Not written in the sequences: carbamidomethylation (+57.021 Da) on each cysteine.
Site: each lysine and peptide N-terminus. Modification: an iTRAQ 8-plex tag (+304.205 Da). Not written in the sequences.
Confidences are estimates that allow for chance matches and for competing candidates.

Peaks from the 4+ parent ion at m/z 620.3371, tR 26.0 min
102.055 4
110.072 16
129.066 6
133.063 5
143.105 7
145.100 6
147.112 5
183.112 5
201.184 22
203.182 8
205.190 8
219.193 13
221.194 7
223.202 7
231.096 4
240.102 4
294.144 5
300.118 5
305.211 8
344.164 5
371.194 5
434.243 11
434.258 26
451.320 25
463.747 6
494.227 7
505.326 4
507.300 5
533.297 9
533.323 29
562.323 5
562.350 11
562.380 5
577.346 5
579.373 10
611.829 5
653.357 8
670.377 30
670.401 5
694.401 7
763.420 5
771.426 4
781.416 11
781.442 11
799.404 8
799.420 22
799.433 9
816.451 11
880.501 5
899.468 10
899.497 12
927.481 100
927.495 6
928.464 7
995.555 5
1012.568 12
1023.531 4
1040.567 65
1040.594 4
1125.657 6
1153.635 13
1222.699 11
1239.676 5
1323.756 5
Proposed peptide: EVHEQLLSTEQVSDQK (prob. 99%)
Modified residues: only the fixed ones; Mass error: -1.2 ppm; Bonds covered: 12 of 15; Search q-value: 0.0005; Protein match: Multimerin 1 (MMRN1, A0ABI7XW06); Precursor neutral mass: 2477.319 Da
Ions assigned:
102.055 4 immonium E
110.072 16 immonium H
129.066 6 ?
133.063 5 ?
143.105 7 ?
145.100 6 ?
147.112 5 ?
183.112 5 ?
201.184 22 ?
203.182 8 ?
205.190 8 ?
219.193 13 ?
221.194 7 ?
223.202 7 ?
231.096 4 internal TE
240.102 4 ?
294.144 5 ?
300.118 5 ?
305.211 8 whole tag
344.164 5 ?
371.194 5 internal EQL
434.243 11 ?
434.258 26 b1
451.320 25 y1
463.747 6 ?
494.227 7 ?
505.326 4 a2
507.300 5 ?
533.297 9 ?
533.323 29 b2
562.323 5 ?
562.350 11 y2-NH3
562.380 5 ?
577.346 5 ?
579.373 10 y2
611.829 5 b8-H2O++
653.357 8 ?
670.377 30 b3
670.401 5 ?
694.401 7 y3
763.420 5 y4-H2O
771.426 4 a4
781.416 11 b4-H2O
781.442 11 y4
799.404 8 ?
799.420 22 b4
799.433 9 ?
816.451 11 ?
880.501 5 y5
899.468 10 ?
899.497 12 ?
927.481 100 b5
927.495 6 ?
928.464 7 ?
995.555 5 ?
1012.568 12 a6
1023.531 4 b6-NH3
1040.567 65 b6
1040.594 4 ?
1125.657 6 a7
1153.635 13 b7
1222.699 11 ?
1239.676 5 ?
1323.756 5 ?

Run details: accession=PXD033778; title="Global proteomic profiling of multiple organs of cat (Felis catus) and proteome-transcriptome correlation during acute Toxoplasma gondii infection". Source species: Felis catus. Sample conditions: time: 7 days post-infection. enzyme=trypsin. The spectra were recorded on TripleTOF 5600.